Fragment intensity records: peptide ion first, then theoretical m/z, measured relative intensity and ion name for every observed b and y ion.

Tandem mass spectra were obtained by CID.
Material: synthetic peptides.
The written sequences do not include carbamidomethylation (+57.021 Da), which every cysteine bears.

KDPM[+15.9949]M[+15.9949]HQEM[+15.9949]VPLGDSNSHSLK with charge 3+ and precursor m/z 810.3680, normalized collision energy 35
242.648 19 y4++
244.129 79 b2
260.197 19 y2
286.164 51 y5++
318.130 16 b5++
341.182 120 b3
343.185 42 y6++
347.229 39 y3
444.215 67 y8++
484.288 90 y4
488.217 102 b4
515.210 209 b8++
529.267 50 y10++
571.320 374 y5
577.794 473 y11++
627.328 178 y12++
635.253 108 b5
638.262 215 b10++
685.363 573 y6
700.846 288 y13++
743.330 532 b12++
765.367 378 y14++
772.312 728 b6
772.395 728 y7
829.355 58 b14++
829.396 58 y15++
872.871 999 b15++
887.422 177 y8
929.892 876 b16++
944.443 849 y9
973.408 138 b17++
1041.938 157 b18++
1044.961 696 y18++
1057.527 88 y10
1085.453 169 b19++
1093.487 733 y19++
1151.001 185 y20++
1154.580 142 y11
1176.448 85 b9
1253.648 31 y12
1275.517 112 b10
1372.569 29 b11
1400.684 20 y13
1485.653 66 b12

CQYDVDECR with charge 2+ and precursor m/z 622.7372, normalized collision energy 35
289.096 321 b2
290.113 30 y4++
335.150 164 y2
397.161 8 y6++
452.160 220 b3
464.192 204 y3
478.693 67 y7++
542.722 21 y8++
567.187 165 b4
579.219 841 y4
666.255 141 b5
678.288 298 y5
781.282 130 b6
793.315 543 y6
910.325 60 b7
956.378 999 y7
1070.355 16 b8
1084.436 12 y8

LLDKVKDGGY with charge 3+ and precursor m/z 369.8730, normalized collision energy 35
182.081 78 y1
227.175 113 b2
235.652 2 b4++
239.103 6 y2
270.127 2 y5++
285.186 6 b5++
296.124 8 y3
319.661 22 y6++
342.202 15 b3
349.234 21 b6++
383.708 65 y7++
406.747 10 b7++
411.151 8 y4
435.258 6 b8++
441.222 971 y8++
463.769 99 b9++
470.297 7 b4
497.764 999 y9++
539.246 45 y5
569.366 4 b5
638.314 33 y6
697.461 1 b6
766.409 3 y7
812.488 1 b7
881.436 1 y8